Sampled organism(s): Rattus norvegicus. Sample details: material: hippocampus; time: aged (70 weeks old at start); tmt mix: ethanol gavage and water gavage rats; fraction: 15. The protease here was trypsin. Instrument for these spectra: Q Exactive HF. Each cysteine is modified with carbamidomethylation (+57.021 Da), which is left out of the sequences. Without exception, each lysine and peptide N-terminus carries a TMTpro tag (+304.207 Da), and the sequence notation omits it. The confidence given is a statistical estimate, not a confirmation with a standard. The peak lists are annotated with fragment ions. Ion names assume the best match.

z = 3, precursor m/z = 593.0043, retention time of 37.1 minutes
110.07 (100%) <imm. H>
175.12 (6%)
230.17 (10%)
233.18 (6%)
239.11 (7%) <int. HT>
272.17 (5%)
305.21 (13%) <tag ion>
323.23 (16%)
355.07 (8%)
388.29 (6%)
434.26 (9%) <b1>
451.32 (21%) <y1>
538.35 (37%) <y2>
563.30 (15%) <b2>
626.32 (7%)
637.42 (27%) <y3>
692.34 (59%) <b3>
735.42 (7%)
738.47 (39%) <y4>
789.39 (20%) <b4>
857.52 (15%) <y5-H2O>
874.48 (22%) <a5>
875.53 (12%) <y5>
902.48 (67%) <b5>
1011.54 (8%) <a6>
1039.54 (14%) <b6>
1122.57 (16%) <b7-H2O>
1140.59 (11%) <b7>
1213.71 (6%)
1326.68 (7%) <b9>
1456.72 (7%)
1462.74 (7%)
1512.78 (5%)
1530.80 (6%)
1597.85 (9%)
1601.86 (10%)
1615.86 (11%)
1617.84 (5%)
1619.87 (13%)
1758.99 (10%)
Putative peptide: EEEPLHTVSK (near certain)
Mods: only the fixed ones
Chemical formula: C66[13C]14H131N15[15N]4O25
Theoretical neutral mass: 1775.9915 Da
Precursor error: -0.2 ppm
Explained intensity: 76%
Stretches of unproven order: none